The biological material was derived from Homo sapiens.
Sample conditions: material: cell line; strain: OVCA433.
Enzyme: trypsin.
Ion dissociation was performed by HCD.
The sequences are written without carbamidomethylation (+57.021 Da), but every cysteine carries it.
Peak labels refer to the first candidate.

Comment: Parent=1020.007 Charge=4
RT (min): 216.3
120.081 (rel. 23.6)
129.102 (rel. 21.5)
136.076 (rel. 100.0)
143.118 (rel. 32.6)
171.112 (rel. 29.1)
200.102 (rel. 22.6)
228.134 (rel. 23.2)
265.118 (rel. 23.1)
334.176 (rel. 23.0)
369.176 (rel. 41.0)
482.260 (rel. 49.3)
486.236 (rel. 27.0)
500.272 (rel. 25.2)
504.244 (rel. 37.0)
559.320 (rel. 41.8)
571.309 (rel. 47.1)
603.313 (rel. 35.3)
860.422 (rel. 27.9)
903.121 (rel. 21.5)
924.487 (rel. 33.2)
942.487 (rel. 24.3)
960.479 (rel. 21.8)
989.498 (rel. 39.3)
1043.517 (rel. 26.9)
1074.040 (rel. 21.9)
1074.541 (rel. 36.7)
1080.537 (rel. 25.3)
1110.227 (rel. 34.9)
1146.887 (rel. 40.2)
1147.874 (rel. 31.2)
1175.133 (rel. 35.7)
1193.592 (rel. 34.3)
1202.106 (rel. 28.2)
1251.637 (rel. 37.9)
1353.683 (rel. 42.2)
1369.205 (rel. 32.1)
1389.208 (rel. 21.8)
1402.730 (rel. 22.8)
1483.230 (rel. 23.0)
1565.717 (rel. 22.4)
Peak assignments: 559.320 (y5); 924.487 (y8 +HLD); 860.422 (y16^2); 1074.040 (y20^2); 1202.106 (y22^2 +QQ); 1251.637 (y23^2 +V); 1353.683 (y25^2 +GF); 1389.208 (y26^2 +A); 1483.230 (y28^2 +ST); 1043.517 (y29^3 +Y); 171.112 (b2 +AV); 334.176 (b3 +Y); 228.134 (y4-17^2); 1193.592 (y22-17^2); 504.244 (b5-18); 603.313 (b6-18); 143.118 (a2); 200.102 (internal QA); 265.118 (internal YT); 120.081 (imm F); 136.076 (imm Y); 1074.541 (y20^2+i)
Candidate peptides:
#1 AVYTSVQAQYSTAGFVQQSNLLSHSVQAADHLDSISPR via the M+1 peak 75%
#2 AVYTSVQAQ(deam)YSTAGFVQQSNLLSHSVQAADHLDSISPR 10%
#3 AVYTSVQ(deam)AQYSTAGFVQQSNLLSHSVQAADHLDSISPR 5%
Organism: Homo sapiens